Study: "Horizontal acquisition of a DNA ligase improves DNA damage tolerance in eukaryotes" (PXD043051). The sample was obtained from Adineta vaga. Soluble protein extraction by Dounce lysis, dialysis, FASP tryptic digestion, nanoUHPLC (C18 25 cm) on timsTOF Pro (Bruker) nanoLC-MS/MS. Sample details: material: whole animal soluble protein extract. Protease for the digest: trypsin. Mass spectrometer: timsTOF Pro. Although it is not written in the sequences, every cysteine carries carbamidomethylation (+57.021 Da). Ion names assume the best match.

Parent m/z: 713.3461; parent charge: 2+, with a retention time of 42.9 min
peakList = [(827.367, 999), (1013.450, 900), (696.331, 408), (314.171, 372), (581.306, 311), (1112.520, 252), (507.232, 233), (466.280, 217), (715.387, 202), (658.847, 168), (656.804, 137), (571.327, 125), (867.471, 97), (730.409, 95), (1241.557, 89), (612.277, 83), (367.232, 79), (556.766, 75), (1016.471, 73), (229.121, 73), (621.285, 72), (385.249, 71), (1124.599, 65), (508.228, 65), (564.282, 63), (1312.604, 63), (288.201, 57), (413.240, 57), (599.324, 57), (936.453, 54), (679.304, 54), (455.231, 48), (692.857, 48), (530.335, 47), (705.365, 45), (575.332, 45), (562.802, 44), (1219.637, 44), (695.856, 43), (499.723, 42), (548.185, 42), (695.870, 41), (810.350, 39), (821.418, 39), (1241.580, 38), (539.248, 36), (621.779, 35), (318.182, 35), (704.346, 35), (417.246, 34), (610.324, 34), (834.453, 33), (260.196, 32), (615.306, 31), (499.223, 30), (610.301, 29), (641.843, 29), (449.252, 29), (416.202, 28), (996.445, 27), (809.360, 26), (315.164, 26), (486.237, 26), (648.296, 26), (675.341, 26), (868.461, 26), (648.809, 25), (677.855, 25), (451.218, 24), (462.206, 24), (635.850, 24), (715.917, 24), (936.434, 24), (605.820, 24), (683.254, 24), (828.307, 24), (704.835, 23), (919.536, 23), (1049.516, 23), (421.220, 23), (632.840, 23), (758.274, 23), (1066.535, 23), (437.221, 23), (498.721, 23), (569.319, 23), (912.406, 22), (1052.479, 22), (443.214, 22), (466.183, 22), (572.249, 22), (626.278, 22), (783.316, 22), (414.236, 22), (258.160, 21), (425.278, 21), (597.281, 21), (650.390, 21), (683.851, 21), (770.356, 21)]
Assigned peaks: y3 466.280, y4 581.306, y5 696.331, y6 827.367, y7 1013.450, y7 2+ 507.232, y8 1112.520, y8 2+ 556.766, y9 1241.557, y9 2+ 621.285, y10 1312.604, y10 2+ 656.804, b3 314.171, b4 413.240, b5 599.324, y3-NH3 449.252, y4-NH3 564.282, y5-NH3 679.304, y6-H2O 809.360, y6-NH3 810.350, y7-NH3 2+ 498.721, y9-H2O 2+ 612.277, y10-NH3 2+ 648.296, a5 571.327, p-H2O 2+ 704.346, p-NH3 2+ 704.835, int(AEVW) 486.237, int(WMDD) 548.185
Peptide candidates:
  LAEVWMDDYKR (almost certain)
PTMs: none; Monoisotopic mass: 1424.6758 Da; Share of listed intensity explained: 63%; Bond coverage: 8 of 10; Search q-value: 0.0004; Order not fixed by the main ion series: Y9-R11